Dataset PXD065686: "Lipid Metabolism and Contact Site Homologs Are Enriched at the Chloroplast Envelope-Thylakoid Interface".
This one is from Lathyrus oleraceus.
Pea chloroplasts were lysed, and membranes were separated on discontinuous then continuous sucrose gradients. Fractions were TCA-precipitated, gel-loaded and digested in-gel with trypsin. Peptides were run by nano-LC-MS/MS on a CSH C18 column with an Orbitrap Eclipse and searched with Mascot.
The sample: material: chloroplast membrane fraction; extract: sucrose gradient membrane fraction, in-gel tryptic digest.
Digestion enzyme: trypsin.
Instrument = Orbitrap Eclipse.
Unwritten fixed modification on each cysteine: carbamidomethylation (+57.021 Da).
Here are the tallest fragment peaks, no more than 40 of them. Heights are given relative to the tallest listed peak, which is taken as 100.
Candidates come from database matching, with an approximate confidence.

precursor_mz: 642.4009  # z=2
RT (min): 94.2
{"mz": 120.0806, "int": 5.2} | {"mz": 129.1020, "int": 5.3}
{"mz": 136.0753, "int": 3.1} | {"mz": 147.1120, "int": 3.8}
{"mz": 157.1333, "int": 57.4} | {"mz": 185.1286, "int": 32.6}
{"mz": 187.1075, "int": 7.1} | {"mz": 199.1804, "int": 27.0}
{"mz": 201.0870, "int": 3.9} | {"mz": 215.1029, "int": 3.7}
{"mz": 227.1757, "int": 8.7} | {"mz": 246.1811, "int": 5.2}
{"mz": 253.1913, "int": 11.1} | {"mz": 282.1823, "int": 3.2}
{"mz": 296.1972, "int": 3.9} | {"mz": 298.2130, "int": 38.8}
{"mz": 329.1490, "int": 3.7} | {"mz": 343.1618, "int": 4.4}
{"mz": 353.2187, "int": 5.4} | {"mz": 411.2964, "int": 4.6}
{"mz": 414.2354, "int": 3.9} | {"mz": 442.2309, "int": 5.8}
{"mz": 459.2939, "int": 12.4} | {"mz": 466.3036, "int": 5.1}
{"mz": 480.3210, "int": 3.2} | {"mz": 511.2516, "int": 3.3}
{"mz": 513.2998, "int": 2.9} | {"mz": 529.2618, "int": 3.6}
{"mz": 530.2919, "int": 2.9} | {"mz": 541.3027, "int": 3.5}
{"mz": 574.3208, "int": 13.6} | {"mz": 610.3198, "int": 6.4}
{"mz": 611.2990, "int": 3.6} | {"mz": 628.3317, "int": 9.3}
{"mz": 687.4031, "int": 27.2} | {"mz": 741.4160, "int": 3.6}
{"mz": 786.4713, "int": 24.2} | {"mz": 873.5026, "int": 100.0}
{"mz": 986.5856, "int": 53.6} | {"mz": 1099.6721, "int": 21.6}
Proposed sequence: AIIISVIDNVVK
How sure: 0.99
Theoretical neutral mass: 1282.7860 Da | Precursor error: +0.9 ppm | Cleavages seen: 9 of 11 | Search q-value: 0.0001 | Protein: Probable N-acetyl-gamma-glutamyl-phosphate reductase, chloroplastic (KIW84_063014, A0A9D5A921) | Taxon: Pisum sativum | Measured neutral mass: 1282.787 Da
Assignments:
873.5026 → y_8
157.1333 → a_2
986.5856 → y_9
298.2130 → b_3
185.1286 → b_2
687.4031 → y_6
199.1804 → int II-CO
786.4713 → y_7
1099.6721 → y_10
574.3208 → y_5
459.2939 → y_4
227.1757 → int II
187.1075 → int SV
442.2309 → int VIDN
129.1020 → y_1-H2O
246.1811 → y_2
411.2964 → b_4
343.1618 → int IDN
147.1120 → y_1
480.3210 → b_5-H2O